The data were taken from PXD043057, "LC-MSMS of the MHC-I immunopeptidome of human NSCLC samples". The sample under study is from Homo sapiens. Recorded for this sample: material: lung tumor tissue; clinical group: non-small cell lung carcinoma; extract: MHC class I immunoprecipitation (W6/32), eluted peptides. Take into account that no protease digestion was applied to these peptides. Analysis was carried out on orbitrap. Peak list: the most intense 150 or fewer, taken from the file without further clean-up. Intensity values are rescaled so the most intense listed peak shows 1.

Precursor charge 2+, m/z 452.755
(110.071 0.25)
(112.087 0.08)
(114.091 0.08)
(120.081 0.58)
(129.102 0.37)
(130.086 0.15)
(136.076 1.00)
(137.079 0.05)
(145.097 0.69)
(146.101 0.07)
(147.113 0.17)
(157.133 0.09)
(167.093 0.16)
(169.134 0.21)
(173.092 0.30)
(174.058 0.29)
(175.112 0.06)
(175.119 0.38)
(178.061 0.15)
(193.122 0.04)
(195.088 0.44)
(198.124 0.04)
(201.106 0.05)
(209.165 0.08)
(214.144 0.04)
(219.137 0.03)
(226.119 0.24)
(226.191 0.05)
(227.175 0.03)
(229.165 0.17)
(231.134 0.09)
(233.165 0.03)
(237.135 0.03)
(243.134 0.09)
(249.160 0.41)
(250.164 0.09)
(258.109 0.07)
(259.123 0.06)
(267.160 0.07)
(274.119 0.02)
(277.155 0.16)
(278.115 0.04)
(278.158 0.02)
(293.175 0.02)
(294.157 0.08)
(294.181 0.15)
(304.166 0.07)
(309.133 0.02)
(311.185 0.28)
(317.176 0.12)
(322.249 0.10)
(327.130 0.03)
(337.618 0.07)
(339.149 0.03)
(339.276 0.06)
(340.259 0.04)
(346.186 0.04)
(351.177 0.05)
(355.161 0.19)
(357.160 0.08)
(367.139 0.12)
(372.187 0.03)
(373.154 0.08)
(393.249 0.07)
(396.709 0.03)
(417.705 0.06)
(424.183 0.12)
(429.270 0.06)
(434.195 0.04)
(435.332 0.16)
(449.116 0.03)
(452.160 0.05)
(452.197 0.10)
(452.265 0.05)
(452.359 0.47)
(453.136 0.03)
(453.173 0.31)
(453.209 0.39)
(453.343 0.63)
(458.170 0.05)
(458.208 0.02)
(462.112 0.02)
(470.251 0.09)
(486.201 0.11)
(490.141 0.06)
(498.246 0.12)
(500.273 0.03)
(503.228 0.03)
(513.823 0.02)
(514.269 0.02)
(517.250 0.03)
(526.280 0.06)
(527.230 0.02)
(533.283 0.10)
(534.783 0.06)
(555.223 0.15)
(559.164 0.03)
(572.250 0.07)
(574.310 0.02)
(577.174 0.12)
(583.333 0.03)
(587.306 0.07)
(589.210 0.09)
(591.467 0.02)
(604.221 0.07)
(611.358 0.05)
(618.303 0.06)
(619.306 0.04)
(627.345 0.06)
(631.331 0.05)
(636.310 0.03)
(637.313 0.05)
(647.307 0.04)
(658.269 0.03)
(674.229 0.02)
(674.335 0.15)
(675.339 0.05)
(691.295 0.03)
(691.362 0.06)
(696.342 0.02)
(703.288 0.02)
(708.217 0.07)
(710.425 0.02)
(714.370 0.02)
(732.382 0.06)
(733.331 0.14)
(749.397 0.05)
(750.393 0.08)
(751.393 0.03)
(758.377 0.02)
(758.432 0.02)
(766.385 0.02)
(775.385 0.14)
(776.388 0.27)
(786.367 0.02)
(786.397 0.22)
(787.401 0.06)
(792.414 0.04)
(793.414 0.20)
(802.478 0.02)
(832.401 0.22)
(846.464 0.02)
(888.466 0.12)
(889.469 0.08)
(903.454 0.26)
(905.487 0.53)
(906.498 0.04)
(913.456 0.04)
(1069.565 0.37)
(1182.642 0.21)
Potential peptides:
#1 GHVGFIFK - 0.90
Formula: C45H65N11O9 | Backbone bonds with an ion: 6 of 7 | Protein: Syntenin-1 (SDCBP, O00560) | Neutral mass: 903.495 Da | Order taken from the database: G1-H2
Peaks accounted for: 110.071 (imm H), 120.081 (imm F), 129.102 (y1-H2O), 130.086 (y1-NH3), 147.113 (y1), 167.093 (a2), 195.088 (b2), 277.155 (y2-NH3), 278.158 (y2-NH3 13C), 294.157 (b3), 294.181 (y2), 351.177 (b4), 470.251 (a5), 498.246 (b5), 611.358 (y5), 710.425 (y6)